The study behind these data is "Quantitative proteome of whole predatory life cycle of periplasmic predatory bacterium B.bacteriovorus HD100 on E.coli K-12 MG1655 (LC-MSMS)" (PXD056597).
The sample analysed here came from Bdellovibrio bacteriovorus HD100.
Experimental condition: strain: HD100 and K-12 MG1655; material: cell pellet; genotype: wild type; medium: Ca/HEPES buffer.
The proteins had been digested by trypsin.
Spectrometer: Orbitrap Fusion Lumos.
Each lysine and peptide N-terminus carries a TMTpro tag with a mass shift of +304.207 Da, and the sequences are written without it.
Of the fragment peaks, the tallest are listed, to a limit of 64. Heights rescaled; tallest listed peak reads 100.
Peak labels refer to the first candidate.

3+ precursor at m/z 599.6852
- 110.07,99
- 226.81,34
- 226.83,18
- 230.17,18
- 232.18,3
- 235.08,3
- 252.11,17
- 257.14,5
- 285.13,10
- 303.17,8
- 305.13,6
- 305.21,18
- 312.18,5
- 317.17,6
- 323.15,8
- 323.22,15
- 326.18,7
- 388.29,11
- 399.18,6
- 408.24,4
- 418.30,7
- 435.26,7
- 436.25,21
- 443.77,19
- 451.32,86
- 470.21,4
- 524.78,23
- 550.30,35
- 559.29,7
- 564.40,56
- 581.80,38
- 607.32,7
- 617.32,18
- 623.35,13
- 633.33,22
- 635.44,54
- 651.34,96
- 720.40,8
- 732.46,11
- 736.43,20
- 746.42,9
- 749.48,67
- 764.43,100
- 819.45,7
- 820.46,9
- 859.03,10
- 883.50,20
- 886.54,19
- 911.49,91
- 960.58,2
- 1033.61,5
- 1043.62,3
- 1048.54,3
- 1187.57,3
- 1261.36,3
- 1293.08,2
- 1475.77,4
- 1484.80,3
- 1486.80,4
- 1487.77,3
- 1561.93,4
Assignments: 110.07 -> Imm-H, 252.11 -> HN internal, 257.14 -> FH-CO internal, 285.13 -> FH internal, 305.21 -> tag ion, 323.15 -> HNA internal, 399.18 -> FHN internal, 435.26 -> y5-NH3(2+), 436.25 -> b1, 443.77 -> y5(2+), 451.32 -> y1, 470.21 -> FHNA internal, 524.78 -> b6(2+), 550.30 -> b2, 564.40 -> y2, 581.80 -> b7(2+), 617.32 -> b8(2+), 623.35 -> a3, 633.33 -> b3-H2O, 635.44 -> y3, 651.34 -> b3, 732.46 -> y4-NH3, 736.43 -> a4, 746.42 -> b4-H2O, 749.48 -> y4, 764.43 -> b4, 883.50 -> a5, 886.54 -> y5, 911.49 -> b5, 1033.61 -> y6
Match: MNTLFHNALK [firm, 99%]
Theoretical neutral mass: 1796.0264 Da
Error: +4.1 ppm
Intensity explained: 81%
Backbone bonds with an ion: 9 of 9
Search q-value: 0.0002
Source protein: uroporphyrinogen decarboxylase (hemE, Q6MHT6)
Residues: 1-10
Organism: Bdellovibrio bacteriovorus
Precursor neutral mass: 1796.034 Da
Residues whose order the peaks leave open: none